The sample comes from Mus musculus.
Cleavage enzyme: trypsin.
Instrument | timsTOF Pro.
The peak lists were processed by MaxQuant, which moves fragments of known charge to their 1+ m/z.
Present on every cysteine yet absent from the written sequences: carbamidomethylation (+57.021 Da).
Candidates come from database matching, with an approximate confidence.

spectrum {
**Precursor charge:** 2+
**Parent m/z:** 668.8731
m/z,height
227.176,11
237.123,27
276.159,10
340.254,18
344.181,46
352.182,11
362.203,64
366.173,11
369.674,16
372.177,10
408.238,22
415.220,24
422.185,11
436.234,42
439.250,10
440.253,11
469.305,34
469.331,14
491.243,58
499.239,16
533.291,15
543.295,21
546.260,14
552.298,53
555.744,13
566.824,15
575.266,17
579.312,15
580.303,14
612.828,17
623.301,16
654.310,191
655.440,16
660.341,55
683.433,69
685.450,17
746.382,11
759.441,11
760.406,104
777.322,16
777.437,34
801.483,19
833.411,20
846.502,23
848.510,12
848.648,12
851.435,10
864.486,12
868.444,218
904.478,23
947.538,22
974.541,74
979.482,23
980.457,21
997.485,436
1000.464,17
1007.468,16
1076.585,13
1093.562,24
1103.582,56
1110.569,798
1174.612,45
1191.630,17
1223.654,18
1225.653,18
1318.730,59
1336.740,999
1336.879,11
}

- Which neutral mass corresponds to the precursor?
  1335.732 Da, where the mass equals 2 times (m/z − 1.00728).

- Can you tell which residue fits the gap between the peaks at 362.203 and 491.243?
  Gap: 129.040 | Match: glutamate (E) | Residue mass: 129.043

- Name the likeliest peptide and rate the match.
  #1 LLIEK(+86.04)YETNK, 90%

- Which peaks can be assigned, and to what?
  {"1336.740": "p", "1110.569": "y8", "997.485": "y7", "868.444": "y6", "654.310": "y5", "683.433": "b5", "362.203": "y3", "491.243": "y4", "344.181": "internal EK(+86.04)", "469.305": "b4", "1093.562": "y8-NH3", "979.482": "y7-H2O", "846.502": "b6", "980.457": "y7-NH3", "340.254": "b3", "1223.654": "y9", "655.440": "a5", "499.239": "y7^2", "1076.585": "b8", "227.176": "b2"}

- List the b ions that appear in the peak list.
  b2, b3, b4, b5, b6 and b8.

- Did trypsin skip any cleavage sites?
  It has none.

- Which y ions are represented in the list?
  y3, y4, y5, y6, y7, y8 and y9.

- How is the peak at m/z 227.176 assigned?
  Identity of m/z 227.176: b2 - the first 2 residues (LL), charge 1+.